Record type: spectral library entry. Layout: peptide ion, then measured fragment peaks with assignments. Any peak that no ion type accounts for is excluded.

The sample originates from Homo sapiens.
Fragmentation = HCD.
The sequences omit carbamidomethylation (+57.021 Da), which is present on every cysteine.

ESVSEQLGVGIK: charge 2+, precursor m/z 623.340
- 930.529, 100 [y9]
- 473.310, 51 [y5]
- 199.072, 45 [b2-H2O]
- 317.219, 38 [y3]
- 714.454, 34 [y7]
- 843.497, 32 [y8]
- 217.083, 31 [b2]
- 586.394, 30 [y6]
- 298.141, 26 [b3-H2O]
- 147.113, 18 [y1]
- 697.425, 18 [y7-NH3]
- 1029.598, 16 [y10]
- 189.088, 16 [a2]
- 385.174, 15 [b4-H2O]
- 913.500, 12 [y9-NH3]
- 416.288, 10 [y4]
- 159.114, 10 [internal SV-CO]
- 187.108, 9 [internal SV]
- 345.141, 9 [internal SEQ]
- 912.513, 7 [y9-H2O]
- 129.103, 7 [y1-H2O]
- 825.484, 6 [y8-H2O]
- 755.355, 6 [b7-H2O]
- 130.087, 6 [y1-NH3]
- 642.272, 5 [b6-H2O]
- 327.202, 5 [internal LGVG]
Confidence: 0.99